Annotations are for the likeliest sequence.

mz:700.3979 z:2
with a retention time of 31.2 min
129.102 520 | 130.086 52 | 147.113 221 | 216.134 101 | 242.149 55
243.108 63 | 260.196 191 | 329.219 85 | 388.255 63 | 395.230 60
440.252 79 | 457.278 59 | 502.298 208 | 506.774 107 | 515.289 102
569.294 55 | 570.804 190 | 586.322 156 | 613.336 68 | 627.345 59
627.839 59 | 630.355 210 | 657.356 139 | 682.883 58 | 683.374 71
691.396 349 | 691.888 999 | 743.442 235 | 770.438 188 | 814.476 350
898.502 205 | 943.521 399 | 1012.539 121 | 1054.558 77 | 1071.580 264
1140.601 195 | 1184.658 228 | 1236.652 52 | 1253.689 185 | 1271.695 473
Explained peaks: parent-17^2 at 691.888, y1-18 at 129.102, y11 at 1271.695, y8 at 943.521, y7 at 814.476, parent-18^2 at 691.396, y9 at 1071.580, y6 at 743.442, y10 at 1184.658, y1 at 147.113, y5 at 630.355, y4 at 502.298, b8 at 898.502, b10 at 1140.601, y2 at 260.196, b10^2 at 570.804, b7 at 770.438, b11 at 1253.689, b5 at 586.322, b6 at 657.356, b9 at 1012.539, b9^2 at 506.774, b2 at 216.134, b3 at 329.219, b4-17 at 440.252, y9-17 at 1054.558, y5-17 at 613.336, int(QN) at 243.108, y3 at 388.255, b4 at 457.278, y11-17^2 at 627.839, b11^2 at 627.345, int(LQ) at 242.149, b5-17 at 569.294, y1-17 at 130.086, b11-17 at 1236.652
Call: KSLQEALQNQLK (99%)
Elemental formula: C60H106N18O20
Bond coverage: 11 of 11
Observed mass: 1398.781 Da

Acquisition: The sample: run type: standard. Peptides were fragmented with HCD. These are synthetic peptides, not a digest.